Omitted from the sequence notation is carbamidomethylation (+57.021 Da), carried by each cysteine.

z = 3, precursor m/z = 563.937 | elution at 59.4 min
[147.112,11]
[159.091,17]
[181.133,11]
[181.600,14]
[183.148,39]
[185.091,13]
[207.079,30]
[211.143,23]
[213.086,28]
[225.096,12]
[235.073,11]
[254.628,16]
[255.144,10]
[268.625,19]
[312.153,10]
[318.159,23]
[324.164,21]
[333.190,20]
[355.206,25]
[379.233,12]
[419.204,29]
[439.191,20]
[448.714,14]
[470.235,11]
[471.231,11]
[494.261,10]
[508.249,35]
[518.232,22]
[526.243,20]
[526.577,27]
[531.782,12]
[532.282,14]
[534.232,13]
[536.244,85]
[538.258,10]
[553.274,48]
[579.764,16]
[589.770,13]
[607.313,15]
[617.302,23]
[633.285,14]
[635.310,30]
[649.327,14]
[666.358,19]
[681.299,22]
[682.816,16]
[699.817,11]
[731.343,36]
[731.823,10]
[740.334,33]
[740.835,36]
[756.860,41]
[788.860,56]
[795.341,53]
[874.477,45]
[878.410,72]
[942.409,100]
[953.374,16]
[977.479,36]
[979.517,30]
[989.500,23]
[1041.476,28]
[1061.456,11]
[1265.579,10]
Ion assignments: y7+ at 942.409, int. PDVSH at 536.244, y7-CH4SO+ at 878.410, y13++ at 788.860, y6+ at 795.341, y13-CH4SO++ at 756.860, a2+ at 183.148, y12++ 13C at 740.835, y8-CH4SO+ at 977.479, y6-CH4SO+ at 731.343, int. VFNF at 508.249, y12++ at 740.334, int. PDVSHV at 635.310, y3+ at 419.204, y8+ at 1041.476, y13+++ 13C at 526.577, y3-CH4SO+ at 355.206, b2+ at 211.143, y5-CH4SO+ at 617.302, y5+ at 681.299, int. VSH at 324.164, y13+++ at 526.243, int. DVSH at 439.191, y11++ at 682.816, b6+ at 649.327, y10++ at 633.285, y4+ at 534.232, y9++ at 589.770, y4-CH4SO+ at 470.235, int. SHVF at 471.231, y2-NH3+ at 255.144, y12-NH3++ at 731.823, int. PDV at 312.153, b5-H2O+ at 494.261
Rank 1: IPDVSHVFNFDM[+15.9949]PR, high
Modified residues: oxidation on M12
Molecular formula: C76H112N20O22S
Calculated mass: 1688.7981 Da
Bonds covered: 11 of 13
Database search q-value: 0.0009
Specificity: one end was not made by the enzyme
Residues the ladder does not order: M12-R14

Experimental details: Digest: trypsin. The peptide ions were fragmented by HCD; the mass spectrometer was Orbitrap Fusion Lumos.